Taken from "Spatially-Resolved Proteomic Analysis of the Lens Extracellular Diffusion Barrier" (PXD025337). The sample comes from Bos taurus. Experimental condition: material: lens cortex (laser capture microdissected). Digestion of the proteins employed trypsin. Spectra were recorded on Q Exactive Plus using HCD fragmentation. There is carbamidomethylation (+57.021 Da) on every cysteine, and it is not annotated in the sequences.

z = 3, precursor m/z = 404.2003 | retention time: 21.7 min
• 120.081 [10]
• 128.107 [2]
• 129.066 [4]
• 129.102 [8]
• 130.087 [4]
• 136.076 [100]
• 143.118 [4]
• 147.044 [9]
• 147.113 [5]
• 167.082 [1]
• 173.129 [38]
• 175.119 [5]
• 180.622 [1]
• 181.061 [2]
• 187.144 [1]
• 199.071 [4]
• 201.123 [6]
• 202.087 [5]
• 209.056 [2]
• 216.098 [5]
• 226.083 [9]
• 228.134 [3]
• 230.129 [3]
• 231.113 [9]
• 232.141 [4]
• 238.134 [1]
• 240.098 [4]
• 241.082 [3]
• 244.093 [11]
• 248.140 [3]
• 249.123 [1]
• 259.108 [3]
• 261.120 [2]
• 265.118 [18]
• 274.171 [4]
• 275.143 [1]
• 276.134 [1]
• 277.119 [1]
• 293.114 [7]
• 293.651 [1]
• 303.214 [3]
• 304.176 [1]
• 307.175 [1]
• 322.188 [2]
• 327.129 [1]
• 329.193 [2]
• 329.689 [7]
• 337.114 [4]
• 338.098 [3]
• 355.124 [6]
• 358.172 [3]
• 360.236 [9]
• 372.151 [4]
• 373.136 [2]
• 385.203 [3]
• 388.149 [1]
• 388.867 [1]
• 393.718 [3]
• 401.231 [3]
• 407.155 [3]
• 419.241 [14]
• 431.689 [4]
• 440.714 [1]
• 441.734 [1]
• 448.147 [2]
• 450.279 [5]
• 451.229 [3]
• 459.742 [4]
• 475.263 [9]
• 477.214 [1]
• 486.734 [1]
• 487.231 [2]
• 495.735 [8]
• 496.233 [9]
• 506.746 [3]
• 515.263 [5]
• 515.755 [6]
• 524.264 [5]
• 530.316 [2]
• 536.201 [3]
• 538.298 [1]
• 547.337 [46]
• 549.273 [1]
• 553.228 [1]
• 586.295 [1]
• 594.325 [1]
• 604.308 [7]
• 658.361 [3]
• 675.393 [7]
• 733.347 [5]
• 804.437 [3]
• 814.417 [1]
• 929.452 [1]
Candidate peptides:
1) YENEQPFRK, probability 99%
Error: +1.0 ppm; Neutral mass: 1209.579 Da
Peak labels: 147.113 (y1) | 303.214 (y2) | 450.279 (y3) | 547.337 (y4) | 274.171 (y4(2+)) | 675.393 (y5) | 804.437 (y6) | 459.742 (y7(2+)) | 524.264 (y8(2+)) | 293.114 (b2) | 407.155 (b3) | 536.201 (b4) | 129.102 (y1-H2O) | 130.087 (y1-NH3) | 658.361 (y5-NH3) | 329.689 (y5-NH3(2+)) | 393.718 (y6-H2O(2+)) | 451.229 (y7-NH3(2+)) | 515.263 (y8-H2O(2+)) | 515.755 (y8-NH3(2+)) | 265.118 (a2) | 216.098 (int(EN-CO)) | 226.083 (int(EN-H2O)) | 244.093 (int(EN)) | 304.176 (int(FR)) | 355.124 (int(ENE-H2O)) | 372.151 (int(NEQ)) | 373.136 (int(ENE)) | 401.231 (int(PFR)) | 120.081 (immonium F) | 136.076 (immonium Y)